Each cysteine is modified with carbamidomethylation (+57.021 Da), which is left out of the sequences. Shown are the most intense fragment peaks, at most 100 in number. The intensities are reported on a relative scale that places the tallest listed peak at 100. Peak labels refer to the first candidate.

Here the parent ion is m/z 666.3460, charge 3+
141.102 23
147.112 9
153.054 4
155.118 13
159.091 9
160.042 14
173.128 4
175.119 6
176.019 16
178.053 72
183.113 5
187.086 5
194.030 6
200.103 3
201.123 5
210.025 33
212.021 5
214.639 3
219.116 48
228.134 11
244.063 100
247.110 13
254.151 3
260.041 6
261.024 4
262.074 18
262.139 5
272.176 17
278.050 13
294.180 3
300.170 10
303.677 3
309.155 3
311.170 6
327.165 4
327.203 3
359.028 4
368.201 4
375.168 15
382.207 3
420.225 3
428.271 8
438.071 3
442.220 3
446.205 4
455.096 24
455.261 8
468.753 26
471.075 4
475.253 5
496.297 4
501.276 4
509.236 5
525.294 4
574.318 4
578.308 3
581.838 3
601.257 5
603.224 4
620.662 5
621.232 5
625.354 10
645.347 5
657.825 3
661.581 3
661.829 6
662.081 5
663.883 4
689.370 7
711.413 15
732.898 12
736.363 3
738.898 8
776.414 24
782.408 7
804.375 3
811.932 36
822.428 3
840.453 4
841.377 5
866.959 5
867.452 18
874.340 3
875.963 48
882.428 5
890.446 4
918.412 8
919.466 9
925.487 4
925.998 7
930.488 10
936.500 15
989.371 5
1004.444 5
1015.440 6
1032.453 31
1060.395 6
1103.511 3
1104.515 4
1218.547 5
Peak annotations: {"219.116": "a2", "875.963": "y16²⁺", "811.932": "y15²⁺", "468.753": "y8²⁺", "776.414": "y14²⁺", "867.452": "y16-NH3²⁺", "375.168": "b3", "936.500": "y8", "247.110": "b2", "732.898": "y13²⁺", "625.354": "y11²⁺", "919.466": "y8-NH3", "428.271": "y3", "925.998": "y17²⁺ iso1", "175.119": "y1", "311.170": "b3-CH4SO", "183.113": "b2-CH4SO", "866.959": "y16-H2O²⁺", "509.236": "int(PPAQD)", "925.487": "y17²⁺", "525.294": "y9²⁺", "446.205": "b4", "420.225": "y7²⁺", "581.838": "y10²⁺", "382.207": "b4-CH4SO", "214.639": "y3²⁺", "822.428": "y7-NH3"}
Sequence: M[+15.9949]VQASSQSLLPPAQDRPR, 0.99
Modified residues: oxidation on M1
From protein: Serine/arginine repetitive matrix protein 2 (Srrm2, Q8BTI8)
Residues: 2386-2403

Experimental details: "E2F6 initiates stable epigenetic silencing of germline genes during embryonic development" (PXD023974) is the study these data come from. The sample was prepared from Mus musculus. The sample: strain: E14TG2a embryonic stem cells; material: nuclear extract; genotype: control (no tagged E2F6); treatment: anti-HA immunoprecipitation. MS/MS acquired on Q Exactive Plus.